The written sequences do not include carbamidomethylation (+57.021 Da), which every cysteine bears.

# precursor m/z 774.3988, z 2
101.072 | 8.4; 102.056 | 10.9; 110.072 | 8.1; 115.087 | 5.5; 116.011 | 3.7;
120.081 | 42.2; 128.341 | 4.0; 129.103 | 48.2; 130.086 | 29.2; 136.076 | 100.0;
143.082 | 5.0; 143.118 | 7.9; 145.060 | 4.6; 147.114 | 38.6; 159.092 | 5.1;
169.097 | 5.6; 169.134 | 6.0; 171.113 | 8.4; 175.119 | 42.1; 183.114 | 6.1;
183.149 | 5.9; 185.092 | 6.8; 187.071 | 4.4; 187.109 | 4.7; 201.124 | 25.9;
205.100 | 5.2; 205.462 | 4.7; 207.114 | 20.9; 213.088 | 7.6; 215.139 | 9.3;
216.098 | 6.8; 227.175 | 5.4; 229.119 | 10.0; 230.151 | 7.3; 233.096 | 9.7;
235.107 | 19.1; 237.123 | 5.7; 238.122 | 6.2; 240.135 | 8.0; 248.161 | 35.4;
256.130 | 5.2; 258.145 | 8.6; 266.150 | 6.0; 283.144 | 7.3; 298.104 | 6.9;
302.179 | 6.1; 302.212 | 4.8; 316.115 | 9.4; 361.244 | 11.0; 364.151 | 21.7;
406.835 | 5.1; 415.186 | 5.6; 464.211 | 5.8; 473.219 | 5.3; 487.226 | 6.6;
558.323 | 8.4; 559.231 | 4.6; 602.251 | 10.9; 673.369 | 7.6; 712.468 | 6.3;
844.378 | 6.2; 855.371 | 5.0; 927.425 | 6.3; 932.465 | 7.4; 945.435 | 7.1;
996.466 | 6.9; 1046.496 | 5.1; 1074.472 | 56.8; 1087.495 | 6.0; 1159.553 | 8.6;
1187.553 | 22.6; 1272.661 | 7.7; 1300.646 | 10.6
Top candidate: SRQDDELTELLTK, 99%
Calculated monoisotopic mass: 1546.7839 Da
Explained intensity: 37%
Backbone bonds with an ion: 8 of 12
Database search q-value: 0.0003
Taxon: Phaeodactylum tricornutum
Order not fixed by the main ion series: S1-D4, E6-L7
Peak annotations: b9 (1074.47), y1-H2O (129.10), y1 (147.11), y2 (248.16), y1-NH3 (130.09), b10 (1187.55), y3 (361.24), imm E (102.06), b5 (602.25), b11 (1300.65), y10-NH3 (1159.55), imm Q (101.07), y2-H2O (230.15), b8 (945.44), b4 (487.23), b8-H2O (927.43), b7 (844.38), b8-H2O++ (464.21), b8++ (473.22)

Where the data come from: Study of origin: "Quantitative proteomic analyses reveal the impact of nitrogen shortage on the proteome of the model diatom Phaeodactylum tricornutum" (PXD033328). Material from Phaeodactylum tricornutum was analysed. Sample details: strain: Pt1 CCMP2561; material: cells; time: 7 days. Proteins were subjected to digestion with trypsin. The peptide ions were fragmented by HCD; the mass spectrometer was Q Exactive HF.